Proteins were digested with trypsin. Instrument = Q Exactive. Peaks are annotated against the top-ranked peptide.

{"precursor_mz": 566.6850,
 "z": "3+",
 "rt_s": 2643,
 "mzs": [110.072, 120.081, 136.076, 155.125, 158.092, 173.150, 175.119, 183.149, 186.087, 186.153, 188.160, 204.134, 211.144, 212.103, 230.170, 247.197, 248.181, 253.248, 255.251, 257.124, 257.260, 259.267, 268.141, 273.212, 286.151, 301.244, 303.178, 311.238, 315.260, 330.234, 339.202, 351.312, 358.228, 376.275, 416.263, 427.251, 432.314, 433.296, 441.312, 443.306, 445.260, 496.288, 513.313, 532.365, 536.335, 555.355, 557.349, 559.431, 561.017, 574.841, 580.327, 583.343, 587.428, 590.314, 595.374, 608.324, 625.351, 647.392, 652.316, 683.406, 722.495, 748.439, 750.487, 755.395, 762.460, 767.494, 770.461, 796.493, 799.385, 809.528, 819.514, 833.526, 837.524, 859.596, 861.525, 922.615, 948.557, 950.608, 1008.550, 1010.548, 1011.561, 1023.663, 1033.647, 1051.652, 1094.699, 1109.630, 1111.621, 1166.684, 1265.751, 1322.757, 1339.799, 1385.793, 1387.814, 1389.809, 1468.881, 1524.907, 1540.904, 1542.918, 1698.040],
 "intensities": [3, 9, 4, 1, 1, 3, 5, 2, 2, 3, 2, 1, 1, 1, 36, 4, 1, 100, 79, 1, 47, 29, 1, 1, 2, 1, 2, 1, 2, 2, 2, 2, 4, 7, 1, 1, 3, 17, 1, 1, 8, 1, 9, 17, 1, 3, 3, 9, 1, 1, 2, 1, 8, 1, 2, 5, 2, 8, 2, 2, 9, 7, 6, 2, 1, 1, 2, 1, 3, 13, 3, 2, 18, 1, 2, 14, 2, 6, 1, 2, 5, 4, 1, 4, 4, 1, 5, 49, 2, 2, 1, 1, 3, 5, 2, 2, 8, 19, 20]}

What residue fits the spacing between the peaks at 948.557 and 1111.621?
The gap comes to 163.064. The residue that fits is tyrosine (Y), residue mass 163.063.

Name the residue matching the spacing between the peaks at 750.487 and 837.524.
The step is 87.037; serine (S) has residue mass 87.032 and matches it.

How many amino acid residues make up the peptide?
The peptide has 9 residues.

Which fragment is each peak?
376.275 y1 +K[+229.1629], 433.296 y2 +G, 532.365 y3 +V, 647.392 y4 +D, 748.439 y5 +T, 861.525 y6 +L, 948.557 y7 +S, 1111.621 y8 +Y, 587.428 b1 +[+229.1629]-K[+229.1629], 750.487 b2 +Y, 837.524 b3 +S, 950.608 b4 +L, 1051.652 b5 +T, 1166.684 b6 +D, 1265.751 b7 +V, 819.514 b3-H2O, 1033.647 b5-H2O, 574.841 b6-H2O++, 559.431 a1, 722.495 a2, 809.528 a3, 922.615 a4, 1023.663 a5, 1698.040 precursor, 136.076 imm Y, 230.170 tag ion

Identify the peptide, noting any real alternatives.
{"[+229.1629]-K[+229.1629]YSLTDVGK[+229.1629]": 0.99}

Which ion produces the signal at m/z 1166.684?
The peak at m/z 1166.684 belongs to b6, i.e. the first 6 residues (KYSLTD), charge 1+.

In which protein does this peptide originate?
Caffeic acid 3-O-methyltransferase (KIW84_010055, A0A9D4YJV1, Pisum sativum), residues 92 to 100.

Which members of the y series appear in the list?
y1, y2, y3, y4, y5, y6, y7 and y8.

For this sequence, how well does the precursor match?
Error 0.0 ppm vs. calculated m/z 566.6850.